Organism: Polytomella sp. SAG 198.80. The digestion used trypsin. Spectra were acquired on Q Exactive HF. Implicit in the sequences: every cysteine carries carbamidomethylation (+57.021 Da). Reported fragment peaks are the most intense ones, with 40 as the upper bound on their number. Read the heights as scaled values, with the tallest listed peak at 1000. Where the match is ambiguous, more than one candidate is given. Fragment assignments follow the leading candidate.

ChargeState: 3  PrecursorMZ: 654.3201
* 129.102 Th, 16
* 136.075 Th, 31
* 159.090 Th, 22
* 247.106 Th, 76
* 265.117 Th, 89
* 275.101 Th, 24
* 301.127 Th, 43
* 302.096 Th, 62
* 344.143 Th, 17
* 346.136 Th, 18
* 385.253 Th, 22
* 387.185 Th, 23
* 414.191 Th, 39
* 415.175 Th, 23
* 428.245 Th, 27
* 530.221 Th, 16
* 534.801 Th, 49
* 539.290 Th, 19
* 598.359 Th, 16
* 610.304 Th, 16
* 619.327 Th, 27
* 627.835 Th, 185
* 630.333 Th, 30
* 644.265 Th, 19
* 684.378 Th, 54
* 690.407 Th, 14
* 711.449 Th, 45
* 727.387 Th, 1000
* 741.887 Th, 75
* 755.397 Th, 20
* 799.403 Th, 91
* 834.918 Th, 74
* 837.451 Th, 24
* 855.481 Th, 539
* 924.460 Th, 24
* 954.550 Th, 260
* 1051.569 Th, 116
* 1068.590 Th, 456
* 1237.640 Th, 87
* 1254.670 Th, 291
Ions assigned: 630.333 (y5) | 727.387 (y6 +P) | 855.481 (y7 +K) | 428.245 (y7++) | 954.550 (y8 +V) | 1068.590 (y9 +N) | 534.801 (y9++) | 1254.670 (y10 +W) | 627.835 (y10++) | 684.378 (y11++ +I) | 741.887 (y12++ +D) | 799.403 (y13++ +D) | 834.918 (y14++ +A) | 1051.569 (y9-NH3) | 1237.640 (y10-NH3) | 619.327 (y10-NH3++) | 275.101 (b2-H2O) | 346.136 (b3-H2O) | 265.117 (a2) | 301.127 (internal-WN) | 302.096 (internal-ADD) | 344.143 (internal-DDI) | 414.191 (internal-PCR) | 530.221 (internal-DDIW) | 136.075 (Y immonium) | 159.090 (W immonium)
Proposed peptides:
1. EYADDIWNVKPCRPVV: 99%
Monoisotopic mass: 1959.9513 Da
Intensity explained: 91%
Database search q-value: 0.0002
Neutral mass: 1959.938 Da